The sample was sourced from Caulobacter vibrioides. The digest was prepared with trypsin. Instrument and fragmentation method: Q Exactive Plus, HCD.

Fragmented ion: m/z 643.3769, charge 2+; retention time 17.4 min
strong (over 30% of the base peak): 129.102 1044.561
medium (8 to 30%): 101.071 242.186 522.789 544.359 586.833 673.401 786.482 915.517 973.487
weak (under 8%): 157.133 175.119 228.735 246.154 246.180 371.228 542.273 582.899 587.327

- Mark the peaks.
  175.119	y1 +R
246.154	y2 +A
544.359	y5 +GLK
673.401	y6 +E
786.482	y7 +I
915.517	y8 +E
1044.561	y9 +E
522.789	y9^2
586.833	y10^2 +K
242.186	b2 +LK
371.228	b3 +E

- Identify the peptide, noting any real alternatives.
  LKEEIEGLKAR, confident

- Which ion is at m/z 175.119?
  Ion y1 is the peak at m/z 175.119: the last residue (R), charge 1+.

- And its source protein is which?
  DUF465 domain-containing protein (CCNA_03400, A0A0H3CD62), residues 45 to 55.

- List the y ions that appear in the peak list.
  y1, y2, y5, y6, y7, y8, y9 and y10.